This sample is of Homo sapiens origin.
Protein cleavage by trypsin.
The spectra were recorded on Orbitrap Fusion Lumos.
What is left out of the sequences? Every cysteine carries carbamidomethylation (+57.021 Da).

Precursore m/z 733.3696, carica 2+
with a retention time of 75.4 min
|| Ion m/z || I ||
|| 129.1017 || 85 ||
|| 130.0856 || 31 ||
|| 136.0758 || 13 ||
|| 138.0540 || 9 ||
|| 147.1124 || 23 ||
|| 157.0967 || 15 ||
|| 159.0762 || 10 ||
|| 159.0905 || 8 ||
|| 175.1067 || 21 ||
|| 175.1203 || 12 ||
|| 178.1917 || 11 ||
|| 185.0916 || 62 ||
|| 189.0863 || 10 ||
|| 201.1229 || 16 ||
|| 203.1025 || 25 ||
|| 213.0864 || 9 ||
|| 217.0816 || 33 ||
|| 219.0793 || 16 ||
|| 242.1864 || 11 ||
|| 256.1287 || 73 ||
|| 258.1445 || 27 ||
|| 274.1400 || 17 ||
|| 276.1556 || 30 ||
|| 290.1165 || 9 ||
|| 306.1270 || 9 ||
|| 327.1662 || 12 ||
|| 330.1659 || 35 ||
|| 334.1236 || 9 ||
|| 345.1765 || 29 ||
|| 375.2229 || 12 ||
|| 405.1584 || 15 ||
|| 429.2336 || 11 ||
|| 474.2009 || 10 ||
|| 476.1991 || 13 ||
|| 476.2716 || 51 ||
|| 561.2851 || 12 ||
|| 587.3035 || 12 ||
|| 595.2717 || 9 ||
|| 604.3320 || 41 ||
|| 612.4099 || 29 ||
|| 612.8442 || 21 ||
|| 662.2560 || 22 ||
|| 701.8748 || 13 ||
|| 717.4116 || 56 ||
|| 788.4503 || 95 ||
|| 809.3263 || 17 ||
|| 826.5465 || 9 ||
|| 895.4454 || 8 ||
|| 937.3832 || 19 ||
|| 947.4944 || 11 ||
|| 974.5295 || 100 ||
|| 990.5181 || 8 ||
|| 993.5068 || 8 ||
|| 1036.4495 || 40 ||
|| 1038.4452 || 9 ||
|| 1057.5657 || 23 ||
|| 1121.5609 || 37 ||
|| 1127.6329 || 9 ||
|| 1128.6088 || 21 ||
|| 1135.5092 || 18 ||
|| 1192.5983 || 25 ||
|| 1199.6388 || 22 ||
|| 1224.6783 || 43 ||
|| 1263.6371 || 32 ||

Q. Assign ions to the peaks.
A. y1-H2O at 129.1017, y1-NH3 at 130.0856, y1 at 147.1124, imm W at 159.0905, a2 at 175.1067, b2-H2O at 185.0916, TV internal at 201.1229, b2 at 203.1025, AM[+15.9949] internal at 219.0793, b3-H2O at 256.1287, y2-H2O at 258.1445, b3 at 274.1400, y2 at 276.1556, AAM[+15.9949] internal at 290.1165, M[+15.9949]W-CO internal at 306.1270, b4-H2O at 327.1662, TVE internal at 330.1659, M[+15.9949]W internal at 334.1236, b4 at 345.1765, y3 at 375.2229, AM[+15.9949]W internal at 405.1584, b5-H2O at 474.2009, AAM[+15.9949]W internal at 476.1991, y4 at 476.2716, y9++ at 561.2851, y5-NH3 at 587.3035, y5 at 604.3320, y6 at 717.4116, y7 at 788.4503, y8 at 974.5295, y9-CH4SO at 1057.5657, y9 at 1121.5609, y10-CH4SO at 1128.6088, y10 at 1192.5983, y11-CH4SO at 1199.6388, y11 at 1263.6371

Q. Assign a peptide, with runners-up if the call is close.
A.
1) TTAAM[+15.9949]WALQTVEK: 99%